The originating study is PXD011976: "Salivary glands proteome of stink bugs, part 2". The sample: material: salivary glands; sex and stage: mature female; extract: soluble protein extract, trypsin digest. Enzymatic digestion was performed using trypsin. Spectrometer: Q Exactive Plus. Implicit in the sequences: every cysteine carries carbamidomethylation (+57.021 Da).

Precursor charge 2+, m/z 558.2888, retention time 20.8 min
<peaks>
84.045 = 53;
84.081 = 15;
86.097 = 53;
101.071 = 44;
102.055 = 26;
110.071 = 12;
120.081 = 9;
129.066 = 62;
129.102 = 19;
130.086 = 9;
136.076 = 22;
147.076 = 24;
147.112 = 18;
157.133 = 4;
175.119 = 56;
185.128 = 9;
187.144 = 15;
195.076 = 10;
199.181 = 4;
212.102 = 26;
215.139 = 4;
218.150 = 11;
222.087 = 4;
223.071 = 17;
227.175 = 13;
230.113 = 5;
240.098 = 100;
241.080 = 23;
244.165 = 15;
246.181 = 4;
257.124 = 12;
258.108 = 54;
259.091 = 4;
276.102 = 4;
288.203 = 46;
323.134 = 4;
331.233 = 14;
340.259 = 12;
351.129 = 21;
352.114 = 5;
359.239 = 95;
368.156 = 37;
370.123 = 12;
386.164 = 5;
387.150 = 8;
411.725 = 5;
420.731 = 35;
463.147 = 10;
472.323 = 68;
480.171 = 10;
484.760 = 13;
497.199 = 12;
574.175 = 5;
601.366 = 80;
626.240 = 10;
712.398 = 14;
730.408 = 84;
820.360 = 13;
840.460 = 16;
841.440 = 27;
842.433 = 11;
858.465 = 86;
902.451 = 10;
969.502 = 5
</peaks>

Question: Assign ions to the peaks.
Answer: 240.10 b2-H2O, 359.24 y3, 858.47 y7, 730.41 y6, 601.37 y5, 472.32 y4, 175.12 y1, 258.11 b2, 86.10 immonium L/I, 84.05 immonium E-H2O, 288.20 y2, 101.07 immonium Q, 368.16 b3-H2O, 420.73 y7-H2O 2+, 841.44 y7-NH3, 102.06 a1, 241.08 b2-NH3, 840.46 y7-H2O, 712.40 y6-H2O, 484.76 y8-H2O 2+, 497.20 b4-H2O, 257.12 internal-QQ, 626.24 b5-H2O, 185.13 internal-LA, 387.15 internal-QEE, 230.11 a2, 969.50 y8-NH3, 386.16 b3, 259.09 internal-EE, 157.13 internal-LA-CO

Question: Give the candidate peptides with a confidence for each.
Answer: EQQEELALR
Assignment confidence: 0.99

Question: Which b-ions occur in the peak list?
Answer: b2 and b3.

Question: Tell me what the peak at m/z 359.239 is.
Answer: The peak at m/z 359.239 is assigned to y3, which represents the last 3 residues (ALR), charge 1+.